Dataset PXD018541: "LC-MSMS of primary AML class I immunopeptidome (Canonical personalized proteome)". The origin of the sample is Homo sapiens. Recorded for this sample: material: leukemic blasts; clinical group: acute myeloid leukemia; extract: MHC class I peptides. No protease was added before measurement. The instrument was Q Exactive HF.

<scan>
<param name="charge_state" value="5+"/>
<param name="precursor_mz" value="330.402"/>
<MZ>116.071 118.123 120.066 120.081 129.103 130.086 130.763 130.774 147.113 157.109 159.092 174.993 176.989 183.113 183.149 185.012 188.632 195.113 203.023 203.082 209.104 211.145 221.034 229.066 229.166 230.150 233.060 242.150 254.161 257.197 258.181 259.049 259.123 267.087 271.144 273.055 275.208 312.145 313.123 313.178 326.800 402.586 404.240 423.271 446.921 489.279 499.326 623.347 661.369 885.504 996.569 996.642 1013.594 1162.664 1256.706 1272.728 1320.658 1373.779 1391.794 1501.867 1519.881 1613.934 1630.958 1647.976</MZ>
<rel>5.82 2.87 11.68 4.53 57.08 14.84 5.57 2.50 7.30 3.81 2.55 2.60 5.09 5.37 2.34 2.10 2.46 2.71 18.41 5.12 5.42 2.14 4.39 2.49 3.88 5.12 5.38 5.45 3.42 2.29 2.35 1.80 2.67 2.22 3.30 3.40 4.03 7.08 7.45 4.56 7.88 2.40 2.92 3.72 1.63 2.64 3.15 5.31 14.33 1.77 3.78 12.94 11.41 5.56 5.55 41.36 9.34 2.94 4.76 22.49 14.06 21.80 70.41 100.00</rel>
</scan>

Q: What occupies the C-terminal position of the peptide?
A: Lysine (K).

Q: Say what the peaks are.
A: [(147.11, "y1 +K"), (275.21, "y2 +K"), (188.63, "y3^2 +T"), (157.11, "b2^2 +RR"), (885.50, "b6"), (1013.59, "b7 +K"), (1272.73, "b9 +MK"), (1373.78, "b10 +T"), (1501.87, "b11 +K"), (129.10, "y1-H2O"), (130.09, "y1-NH3"), (257.20, "y2-H2O"), (258.18, "y2-NH3"), (996.57, "b7-NH3"), (326.80, "prec-H2O^5"), (1647.98, "prec"), (159.09, "immonium W")]

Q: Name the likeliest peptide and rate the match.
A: RRWMVRKMKTKK
Probability correct: 99%

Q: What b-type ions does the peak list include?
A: b2, b6, b7, b9, b10 and b11.

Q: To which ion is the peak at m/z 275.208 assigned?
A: You are looking at y2 at m/z 275.208, which corresponds to the last 2 residues (KK), charge 1+.

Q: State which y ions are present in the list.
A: y1, y2 and y3.